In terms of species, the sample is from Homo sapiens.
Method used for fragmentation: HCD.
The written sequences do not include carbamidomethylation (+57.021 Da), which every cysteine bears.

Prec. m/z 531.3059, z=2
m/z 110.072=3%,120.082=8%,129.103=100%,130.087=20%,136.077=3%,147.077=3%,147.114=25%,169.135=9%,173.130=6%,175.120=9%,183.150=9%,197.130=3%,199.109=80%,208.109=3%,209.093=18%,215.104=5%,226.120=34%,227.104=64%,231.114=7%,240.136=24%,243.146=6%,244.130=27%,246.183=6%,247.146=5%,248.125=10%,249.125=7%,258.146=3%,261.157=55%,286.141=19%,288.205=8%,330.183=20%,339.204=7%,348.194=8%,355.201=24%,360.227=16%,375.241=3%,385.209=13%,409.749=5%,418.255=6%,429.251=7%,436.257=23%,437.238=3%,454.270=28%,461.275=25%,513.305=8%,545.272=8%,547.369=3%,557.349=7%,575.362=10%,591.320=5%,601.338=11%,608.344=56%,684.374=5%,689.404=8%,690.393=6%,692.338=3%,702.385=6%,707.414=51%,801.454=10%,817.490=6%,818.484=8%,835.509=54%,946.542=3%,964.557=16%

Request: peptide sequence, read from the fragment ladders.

Precursor (2+) at m/z 531.3059: neutral mass 1060.597 Da.

y series, C-terminal residue first, counted from water plus a proton (19.018):
y1 147.114: +128.096 = K
y2 261.157: +114.043 = N
y3 360.227: +99.070 = V
y4 461.275: +101.048 = T
y5 608.344: +147.069 = F
y6 707.414: +99.070 = V
y7 835.509: +128.095 = K
y8 964.557: +129.048 = E
Remaining mass between the last y ion and MH+: 97.05 = P

b ions: N-terminus first, starting mass one proton (1.007):
b2 227.104: +226.097 = a gap consistent with E + P
b3 355.201: +128.097 = K
b4 454.270: +99.069 = V
b5 601.338: +147.068 = F
b6 702.385: +101.047 = T
b7 801.454: +99.069 = V
(MH+ - H2O) less the final b ion: 242.14 = a gap consistent with E + L/I, or K + N

Result: PEKVFTVNK, 1060.592 Da (calculated).

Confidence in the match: high
Fragment ions: 120.082 (immonium F), 129.103 (y1-H2O), 130.087 (y1-NH3), 147.114 (y1), 199.109 (a2), 209.093 (b2-H2O), 227.104 (b2), 231.114 (int(FT-H2O)), 240.136 (int(EK-H2O)), 243.146 (y2-H2O), 244.130 (y2-NH3), 247.146 (int(VF)), 249.125 (int(FT)), 258.146 (int(EK)), 261.157 (y2), 330.183 (int(VFT-H2O)), 348.194 (int(VFT)), 355.201 (b3), 360.227 (y3), 375.241 (int(KVF)), 409.749 (y7-NH3^2), 418.255 (y7^2), 436.257 (b4-H2O), 437.238 (b4-NH3), 454.270 (b4), 461.275 (y4), 591.320 (y5-NH3), 601.338 (b5), 608.344 (y5), 684.374 (b6-H2O), 689.404 (y6-H2O), 690.393 (y6-NH3), 702.385 (b6), 707.414 (y6), 801.454 (b7), 818.484 (y7-NH3), 835.509 (y7), 946.542 (y8-H2O), 964.557 (y8)